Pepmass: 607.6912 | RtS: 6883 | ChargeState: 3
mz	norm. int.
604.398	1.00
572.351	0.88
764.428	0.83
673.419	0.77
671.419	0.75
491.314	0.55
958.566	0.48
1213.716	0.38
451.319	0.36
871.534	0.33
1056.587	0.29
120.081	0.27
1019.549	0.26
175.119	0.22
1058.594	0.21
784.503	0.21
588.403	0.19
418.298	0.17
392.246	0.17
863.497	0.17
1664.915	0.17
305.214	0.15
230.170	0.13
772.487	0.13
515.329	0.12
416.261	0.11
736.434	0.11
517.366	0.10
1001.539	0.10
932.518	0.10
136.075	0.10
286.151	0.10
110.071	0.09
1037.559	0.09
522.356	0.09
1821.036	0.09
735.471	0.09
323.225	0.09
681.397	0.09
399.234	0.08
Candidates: {"(+304.21)-SVLC(+57.02)VSSLVGVLQR": 0.99}
Monoisotopic mass: 1820.0514 Da
Error: +0.2 ppm
Bond coverage: 12 of 13
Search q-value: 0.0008
From protein: E3 ubiquitin-protein ligase listerin (Ltn1, Q6A009)
Position in protein: 511-524
Organism: Mus musculus
Neutral mass: 1820.052 Da
Annotated peaks: 175.12 = y1; 286.15 = y2-NH3; 305.21 = cleaved tag; 392.25 = b1; 399.23 = y3-NH3; 416.26 = y3; 491.31 = b2; 515.33 = y4; 572.35 = y5; 604.40 = b3; 671.42 = y6; 736.43 = a4; 764.43 = b4; 784.50 = y7; 863.50 = b5; 871.53 = y8; 932.52 = b6-H2O; 958.57 = y9; 1019.55 = b7-H2O; 1037.56 = b7

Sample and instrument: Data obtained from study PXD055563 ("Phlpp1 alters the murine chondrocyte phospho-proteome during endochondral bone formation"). The sample material stems from Mus musculus. Sample conditions: material: chondrocytes; extract: total protein (unenriched); fraction: 09. enzyme=trypsin. Instrument of acquisition: Orbitrap Fusion Lumos.